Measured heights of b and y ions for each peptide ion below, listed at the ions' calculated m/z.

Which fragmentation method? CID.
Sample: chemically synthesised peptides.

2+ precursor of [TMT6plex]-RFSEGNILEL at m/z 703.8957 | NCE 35
460.743	7	b6(2+)
517.285	18	b7(2+)
573.827	23	b8(2+)
638.348	100	b9(2+)
749.414	3	b4
920.479	4	b6
1033.563	8	b7
1146.647	6	b8

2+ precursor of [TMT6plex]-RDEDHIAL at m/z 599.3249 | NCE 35
373.188	15	b4(2+)
386.271	2	b1
406.693	1	y7(2+)
441.717	42	b5(2+)
453.282	26	y4
498.259	63	b6(2+)
501.298	12	b2
533.778	100	b7(2+)
568.309	8	y5
630.341	5	b3
697.352	5	y6
745.368	70	b4
812.378	2	y7
882.427	7	b5
995.511	1	b6

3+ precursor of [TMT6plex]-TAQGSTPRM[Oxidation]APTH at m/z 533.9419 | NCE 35
156.077	8	y1
354.177	3	y3
413.205	3	y7(2+)
507.245	38	y9(2+)
514.788	3	b8(2+)
587.335	3	b4
588.306	3	b9(2+)
623.824	15	b10(2+)
672.351	5	b11(2+)
722.874	100	b12(2+)
775.415	3	b6
825.404	3	y7

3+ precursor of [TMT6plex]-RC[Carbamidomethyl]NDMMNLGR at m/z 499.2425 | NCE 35
175.119	10	y1
193.639	2	b1(2+)
230.137	7	y4(2+)
232.140	3	y2
273.655	2	b2(2+)
295.658	2	y5(2+)
330.676	8	b3(2+)
345.224	7	y3
361.178	1	y6(2+)
386.271	2	b1
388.190	100	b4(2+)
418.691	3	y7(2+)
453.710	10	b5(2+)
459.267	18	y4
475.713	7	y8(2+)
519.230	15	b6(2+)
546.302	4	b2
555.728	2	y9(2+)
576.252	38	b7(2+)
590.308	21	y5
632.794	13	b8(2+)
660.345	18	b3
661.304	41	b9(2+)
721.348	52	y6
836.375	3	y7
906.412	1	b5
950.418	1	y8
1151.496	1	b7

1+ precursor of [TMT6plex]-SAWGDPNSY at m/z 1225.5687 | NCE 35
388.239	3	b2
480.209	1	y4
574.319	5	b3
631.340	4	b4
746.367	100	b5
838.337	2	y7
909.374	2	y8
957.463	6	b7
1044.495	8	b8

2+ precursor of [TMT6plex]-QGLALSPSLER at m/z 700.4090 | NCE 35
304.162	2	y2
358.229	39	b1
415.250	34	b2
417.246	3	y3
504.278	3	y4
528.334	65	b3
599.371	98	b4
601.330	45	y5
688.362	41	y6
712.456	67	b5
799.488	96	b6
801.446	51	y7
872.484	76	y8
983.572	18	b8
985.568	21	y9
1042.589	100	y10
1096.656	15	b9
1225.699	47	b10

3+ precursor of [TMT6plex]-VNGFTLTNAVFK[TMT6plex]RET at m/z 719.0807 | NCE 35
329.239	16	b1
381.737	2	y4(2+)
405.209	5	y3
443.282	9	b2
455.271	5	y5(2+)
500.303	9	b3
504.806	5	y6(2+)
540.324	7	y7(2+)
597.346	9	y8(2+)
647.371	30	b4
704.411	49	y10(2+)
748.419	30	b5
754.935	7	y11(2+)
762.467	7	y4
828.470	5	y12(2+)
856.980	53	y13(2+)
861.503	21	b6
876.016	12	b12(2+)
909.536	21	y5
914.002	100	y14(2+)
962.551	12	b7
1008.604	9	y6
1076.594	7	b8
1079.641	5	y7
1147.631	9	b9
1193.684	7	y8
1246.699	5	b10
1294.732	7	y9

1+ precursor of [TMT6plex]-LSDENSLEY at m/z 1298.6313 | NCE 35
430.286	3	b2
545.313	30	b3
674.356	13	b4
788.399	17	b5
875.431	27	b6
988.515	34	b7
1117.557	100	b8

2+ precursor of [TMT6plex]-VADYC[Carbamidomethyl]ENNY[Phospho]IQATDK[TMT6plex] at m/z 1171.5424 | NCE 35
329.239	3	b1
376.276	48	y1
400.276	9	b2
491.303	12	y2
515.303	100	b3
574.284	3	y7(2+)
592.350	20	y3
663.387	28	y4
678.366	16	b4
752.848	1	y10(2+)
791.446	25	y5
832.863	1	y11(2+)
838.397	18	b5
904.530	25	y6
914.395	1	y12(2+)
967.439	38	b6
1081.482	22	b7
1147.560	14	y7
1195.525	16	b8
1261.603	17	y8
1375.646	23	y9
1438.555	18	b9
1504.688	4	y10
1551.639	24	b10
1664.719	6	y11
1679.697	17	b11
1750.734	12	b12
1827.782	57	y12
1851.782	3	b13
1942.809	8	y13
1966.809	43	b14